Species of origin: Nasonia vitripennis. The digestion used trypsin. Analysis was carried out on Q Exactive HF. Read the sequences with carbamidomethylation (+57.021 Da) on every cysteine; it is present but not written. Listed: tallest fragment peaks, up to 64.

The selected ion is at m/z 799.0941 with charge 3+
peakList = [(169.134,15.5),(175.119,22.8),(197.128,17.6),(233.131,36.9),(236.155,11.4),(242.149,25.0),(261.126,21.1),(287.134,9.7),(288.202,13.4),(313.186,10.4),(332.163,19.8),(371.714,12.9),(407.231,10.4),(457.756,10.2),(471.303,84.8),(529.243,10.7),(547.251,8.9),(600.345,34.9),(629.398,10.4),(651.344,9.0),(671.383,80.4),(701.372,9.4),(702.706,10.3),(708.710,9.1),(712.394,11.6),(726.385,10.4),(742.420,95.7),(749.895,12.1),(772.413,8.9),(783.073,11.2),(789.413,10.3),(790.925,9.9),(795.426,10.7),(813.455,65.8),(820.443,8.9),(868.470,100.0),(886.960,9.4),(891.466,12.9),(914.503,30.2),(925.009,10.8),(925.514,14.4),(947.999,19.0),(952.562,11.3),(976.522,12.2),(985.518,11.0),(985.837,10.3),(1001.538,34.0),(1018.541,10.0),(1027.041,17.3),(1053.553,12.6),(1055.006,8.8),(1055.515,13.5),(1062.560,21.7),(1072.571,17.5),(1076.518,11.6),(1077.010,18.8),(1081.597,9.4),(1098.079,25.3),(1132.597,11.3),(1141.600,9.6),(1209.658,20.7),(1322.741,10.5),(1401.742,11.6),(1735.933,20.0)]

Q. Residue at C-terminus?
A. Arginine, i.e. R.

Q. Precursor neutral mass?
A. Taking the proton mass 1.00728 off the m/z and then multiplying by 3 gives 2394.260 Da.

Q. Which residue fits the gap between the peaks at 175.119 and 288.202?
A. Gap 113.083: leucine or isoleucine (L/I), residue mass 113.084.

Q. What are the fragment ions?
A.
175.119 → y_1
197.128 → b_2-CH4SO
233.131 → a_2
261.126 → b_2
287.134 → int(ANT)
288.202 → y_2
313.186 → int(AIQ)
332.163 → b_3
529.243 → b_5-H2O
547.251 → b_5
629.398 → y_5
868.470 → y_16²⁺
925.009 → y_17²⁺
925.514 → y_17²⁺ iso1
952.562 → y_8
1055.515 → b_11-H2O
1081.597 → y_9
1209.658 → y_10
1322.741 → y_11
1735.933 → y_16

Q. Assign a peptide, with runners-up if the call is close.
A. M[Oxidation]IANTIPTGSAIQESHVVIELR, confident, 99%

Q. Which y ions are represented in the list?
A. y1, y2, y5, y8, y9, y10, y11, y16 and y17.

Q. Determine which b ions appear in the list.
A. b2, b3 and b5.

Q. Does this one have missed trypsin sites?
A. Count: 0.

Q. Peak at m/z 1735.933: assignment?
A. Peak at m/z 1735.933, assigned y_16: the last 16 residues (PTGSAIQESHVVIELR), charge 1+.